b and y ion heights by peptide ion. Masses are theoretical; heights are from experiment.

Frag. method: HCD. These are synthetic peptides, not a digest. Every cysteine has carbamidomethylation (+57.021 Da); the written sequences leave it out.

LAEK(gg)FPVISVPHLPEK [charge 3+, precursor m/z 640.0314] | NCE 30
ion 1362.7780: 3 [y(12)]
ion 1215.7096: 9 [y(11)]
ion 1118.6569: 2 [y(10)]
ion 1099.6146: 5 [b(9)]
ion 1019.5884: 27 [y(9)]
ion 1012.5826: 4 [b(8)]
ion 906.5043: 39 [y(8)]
ion 899.4985: 22 [b(7)]
ion 867.4828: 3 [y(14)(2+)]
ion 819.4723: 7 [y(7)]
ion 802.9616: 3 [y(13)(2+)]
ion 800.4301: 3 [b(6)]
ion 720.4039: 100 [y(6)]
ion 703.3774: 26 [b(5)]
ion 681.8926: 12 [y(12)(2+)]
ion 623.3511: 5 [y(5)]
ion 608.3585: 11 [y(11)(2+)]
ion 556.3090: 9 [b(4)]
ion 550.3110: 3 [b(9)(2+)]
ion 510.2979: 9 [y(9)(2+)]
ion 506.7949: 2 [b(8)(2+)]
ion 486.2922: 11 [y(4)]
ion 453.7558: 4 [y(8)(2+)]
ion 450.2529: 4 [b(7)(2+)]
ion 410.2398: 2 [y(7)(2+)]
ion 400.7187: 8 [b(6)(2+)]
ion 373.2082: 26 [y(3)]
ion 360.7056: 33 [y(6)(2+)]
ion 314.1711: 2 [b(3)]
ion 276.1554: 2 [y(2)]
ion 187.1077: 4 [y(3)(2+)]
ion 185.1284: 16 [b(2)]
ion 147.1128: 6 [y(1)]

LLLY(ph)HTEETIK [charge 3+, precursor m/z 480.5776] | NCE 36
ion 1213.5500: 2 [y(9)]
ion 1100.4659: 17 [y(8)]
ion 857.4363: 41 [y(7)]
ion 821.3957: 2 [b(6)]
ion 720.3774: 47 [y(6)]
ion 663.8207: 21 [y(10)(2+)]
ion 619.3297: 22 [y(5)]
ion 607.2787: 60 [y(9)(2+)]
ion 550.7366: 54 [y(8)(2+)]
ion 490.2871: 17 [y(4)]
ion 429.2218: 33 [y(7)(2+)]
ion 361.2445: 19 [y(3)]
ion 260.1969: 29 [y(2)]
ion 227.1754: 39 [b(2)]
ion 147.1128: 100 [y(1)]

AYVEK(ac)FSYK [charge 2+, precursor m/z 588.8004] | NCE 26
ion 1105.5564: 2 [y(8)]
ion 942.4931: 100 [y(7)]
ion 843.4247: 78 [y(6)]
ion 780.3926: 1 [b(6)]
ion 714.3821: 29 [y(5)]
ion 633.3243: 3 [b(5)]
ion 553.2819: 10 [y(8)(2+)]
ion 544.2766: 17 [y(4)]
ion 471.7502: 38 [y(7)(2+)]
ion 463.2187: 3 [b(4)]
ion 422.2160: 2 [y(6)(2+)]
ion 397.2082: 10 [y(3)]
ion 334.1761: 11 [b(3)]
ion 310.1761: 5 [y(2)]
ion 235.1077: 68 [b(2)]
ion 147.1128: 4 [y(1)]

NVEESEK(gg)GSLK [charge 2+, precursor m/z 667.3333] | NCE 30
ion 1219.6165: 1 [y(10)]
ion 1187.5538: 1 [b(10)]
ion 1120.5481: 100 [y(9)]
ion 991.5055: 49 [y(8)]
ion 930.4163: 2 [b(7)]
ion 862.4629: 40 [y(7)]
ion 775.4308: 11 [y(6)]
ion 646.3882: 15 [y(5)]
ion 610.3119: 18 [y(10)(2+)]
ion 560.7776: 10 [y(9)(2+)]
ion 559.2358: 1 [b(5)]
ion 496.2564: 2 [y(8)(2+)]
ion 472.2038: 6 [b(4)]
ion 431.7351: 2 [y(7)(2+)]
ion 404.2504: 18 [y(4)]
ion 347.2289: 4 [y(3)]
ion 343.1612: 20 [b(3)]
ion 260.1969: 4 [y(2)]
ion 214.1186: 52 [b(2)]
ion 147.1128: 9 [y(1)]

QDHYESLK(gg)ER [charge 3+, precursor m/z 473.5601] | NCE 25
ion 875.4581: 6 [y(6)]
ion 873.3737: 14 [b(7)]
ion 760.2897: 24 [b(6)]
ion 746.4155: 28 [y(5)]
ion 659.3835: 19 [y(4)]
ion 645.8073: 13 [y(9)(2+)]
ion 588.2938: 13 [y(8)(2+)]
ion 546.2994: 100 [y(3)]
ion 519.7643: 4 [y(7)(2+)]
ion 381.1517: 8 [b(3)]
ion 380.6485: 6 [b(6)(2+)]
ion 373.7114: 17 [y(5)(2+)]
ion 337.1324: 9 [b(5)(2+)]
ion 330.1954: 13 [y(4)(2+)]
ion 304.1616: 42 [y(2)]
ion 273.6534: 13 [y(3)(2+)]
ion 244.0928: 3 [b(2)]
ion 175.1190: 19 [y(1)]

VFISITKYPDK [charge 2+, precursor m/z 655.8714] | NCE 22
ion 1211.6670: 5 [y(10)]
ion 1164.6299: 14 [b(10)]
ion 1064.5986: 57 [y(9)]
ion 951.5146: 81 [y(8)]
ion 864.4825: 20 [y(7)]
ion 789.4869: 7 [b(7)]
ion 751.3985: 62 [y(6)]
ion 661.3920: 5 [b(6)]
ion 650.3508: 15 [y(5)]
ion 606.3372: 44 [y(10)(2+)]
ion 560.3442: 7 [b(5)]
ion 532.8030: 100 [y(9)(2+)]
ion 522.2559: 35 [y(4)]
ion 476.2609: 11 [y(8)(2+)]
ion 447.2602: 15 [b(4)]
ion 360.2282: 19 [b(3)]
ion 359.1925: 37 [y(3)]
ion 247.1441: 82 [b(2)]
ion 147.1128: 15 [y(1)]

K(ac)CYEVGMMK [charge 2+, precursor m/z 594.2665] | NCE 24
ion 1017.4202: 49 [y(8)]
ion 910.3798: 14 [b(7)]
ion 857.3896: 100 [y(7)]
ion 722.3178: 6 [b(5)]
ion 694.3262: 29 [y(6)]
ion 623.2494: 14 [b(4)]
ion 565.2836: 18 [y(5)]
ion 509.2137: 3 [y(8)(2+)]
ion 494.2068: 12 [b(3)]
ion 466.2152: 39 [y(4)]
ion 409.1938: 4 [y(3)]
ion 331.1435: 56 [b(2)]
ion 278.1533: 25 [y(2)]
ion 147.1128: 19 [y(1)]

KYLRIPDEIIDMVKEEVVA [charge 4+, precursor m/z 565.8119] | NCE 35
ion 1356.7522: 3 [b(11)]
ion 1241.7252: 4 [b(10)]
ion 1128.6411: 14 [b(9)]
ion 1036.5585: 17 [b(17)(2+)]
ion 1015.5571: 16 [b(8)]
ion 987.0242: 41 [b(16)(2+)]
ion 922.5029: 9 [b(15)(2+)]
ion 886.5145: 6 [b(7)]
ion 857.9816: 6 [b(14)(2+)]
ion 850.4448: 2 [y(15)(2+)]
ion 793.9342: 62 [b(13)(2+)]
ion 744.4000: 60 [b(12)(2+)]
ion 724.3975: 3 [b(18)(3+)]
ion 691.3748: 23 [b(17)(3+)]
ion 687.8629: 9 [y(12)(2+)]
ion 678.8797: 100 [b(11)(2+)]
ion 674.4348: 7 [b(5)]
ion 658.3519: 46 [b(16)(3+)]
ion 621.3663: 27 [b(10)(2+)]
ion 615.3377: 20 [b(15)(3+)]
ion 572.3235: 1 [b(14)(3+)]
ion 566.7996: 6 [y(10)(2+)]
ion 564.8242: 78 [b(9)(2+)]
ion 561.3508: 4 [b(4)]
ion 508.2822: 42 [b(8)(2+)]
ion 443.7609: 16 [b(7)(2+)]
ion 405.2496: 2 [b(3)]
ion 292.1656: 3 [b(2)]
ion 281.1790: 2 [b(4)(2+)]
ion 189.1234: 48 [y(2)]

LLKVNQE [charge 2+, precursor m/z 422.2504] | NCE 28
ion 730.4094: 54 [y(6)]
ion 696.4403: 8 [b(6)]
ion 617.3253: 100 [y(5)]
ion 568.3817: 12 [b(5)]
ion 489.2303: 5 [y(4)]
ion 454.3388: 9 [b(4)]
ion 390.1619: 10 [y(3)]
ion 355.2704: 3 [b(3)]
ion 348.7238: 4 [b(6)(2+)]
ion 284.6945: 2 [b(5)(2+)]
ion 276.1190: 8 [y(2)]
ion 227.1754: 27 [b(2)]
ion 148.0604: 25 [y(1)]

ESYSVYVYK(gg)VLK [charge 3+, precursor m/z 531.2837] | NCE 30
ion 1212.6987: 2 [y(9)]
ion 1125.6666: 2 [y(8)]
ion 1026.5983: 29 [y(7)]
ion 863.5349: 39 [y(6)]
ion 764.4665: 100 [y(5)]
ion 729.3090: 3 [b(6)]
ion 606.8530: 6 [y(9)(2+)]
ion 601.4032: 40 [y(4)]
ion 566.2457: 6 [b(5)]
ion 563.3370: 5 [y(8)(2+)]
ion 513.8027: 19 [y(7)(2+)]
ion 467.1772: 2 [b(4)]
ion 432.2711: 9 [y(6)(2+)]
ion 382.7369: 19 [y(5)(2+)]
ion 380.1452: 2 [b(3)]
ion 359.2653: 18 [y(3)]
ion 301.2052: 3 [y(4)(2+)]
ion 260.1969: 16 [y(2)]
ion 217.0819: 4 [b(2)]
ion 147.1128: 27 [y(1)]

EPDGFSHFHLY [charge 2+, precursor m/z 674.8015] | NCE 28
ion 1122.5004: 32 [y(9)]
ion 1054.4377: 16 [b(9)]
ion 1007.4734: 26 [y(8)]
ion 950.4519: 16 [y(7)]
ion 917.3788: 11 [b(8)]
ion 803.3835: 95 [y(6)]
ion 716.3515: 47 [y(5)]
ion 610.2802: 79 [y(10)(2+)]
ion 584.2645: 84 [b(10)(2+)]
ion 579.2925: 42 [y(4)]
ion 561.7538: 53 [y(9)(2+)]
ion 527.7225: 32 [b(9)(2+)]
ion 504.2403: 79 [y(8)(2+)]
ion 475.7296: 5 [y(7)(2+)]
ion 432.2242: 58 [y(3)]
ion 402.1954: 11 [y(6)(2+)]
ion 295.1652: 100 [y(2)]
ion 182.0812: 47 [y(1)]

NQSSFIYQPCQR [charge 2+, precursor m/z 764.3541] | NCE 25
ion 1285.5994: 47 [y(10)]
ion 1198.5674: 26 [y(9)]
ion 1111.5353: 24 [y(8)]
ion 968.4472: 8 [b(8)]
ion 964.4669: 35 [y(7)]
ion 851.3829: 77 [y(6)]
ion 840.3887: 6 [b(7)]
ion 707.3326: 1 [y(11)(2+)]
ion 688.3195: 38 [y(5)]
ion 677.3253: 13 [b(6)]
ion 564.2413: 6 [b(5)]
ion 560.2609: 100 [y(4)]
ion 463.2082: 2 [y(3)]
ion 417.1729: 4 [b(4)]
ion 330.1408: 11 [b(3)]
ion 303.1775: 2 [y(2)]
ion 243.1088: 46 [b(2)]
ion 175.1190: 4 [y(1)]

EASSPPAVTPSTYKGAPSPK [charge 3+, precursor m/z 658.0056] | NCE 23
ion 1132.5997: 1 [y(11)]
ion 886.4649: 19 [y(18)(2+)]
ion 842.9489: 10 [y(17)(2+)]
ion 799.4329: 100 [y(16)(2+)]
ion 750.9065: 38 [y(15)(2+)]
ion 702.3801: 3 [y(14)(2+)]
ion 666.8615: 6 [y(13)(2+)]
ion 617.3273: 18 [y(12)(2+)]
ion 566.8035: 4 [y(11)(2+)]
ion 556.3090: 1 [y(6)]
ion 375.1510: 6 [b(4)]
ion 288.1190: 3 [b(3)]
ion 201.0870: 7 [b(2)]

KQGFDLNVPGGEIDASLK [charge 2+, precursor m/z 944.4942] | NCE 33
ion 1631.8275: 2 [y(16)]
ion 1470.7223: 2 [b(14)]
ion 1427.7377: 2 [y(14)]
ion 1312.7107: 5 [y(13)]
ion 1242.6113: 2 [b(12)]
ion 1199.6266: 11 [y(12)]
ion 1085.5837: 9 [y(11)]
ion 986.5153: 100 [y(10)]
ion 902.4730: 36 [b(8)]
ion 889.4625: 7 [y(9)]
ion 880.4467: 3 [y(17)(2+)]
ion 832.4411: 2 [y(8)]
ion 803.4046: 8 [b(7)]
ion 735.8648: 2 [b(14)(2+)]
ion 689.3617: 7 [b(6)]
ion 646.3770: 2 [y(6)]
ion 576.2776: 12 [b(5)]
ion 533.2930: 8 [y(5)]
ion 461.2507: 2 [b(4)]
ion 418.2660: 16 [y(4)]
ion 347.2289: 9 [y(3)]
ion 260.1969: 9 [y(2)]
ion 257.1608: 3 [b(2)]
ion 147.1128: 9 [y(1)]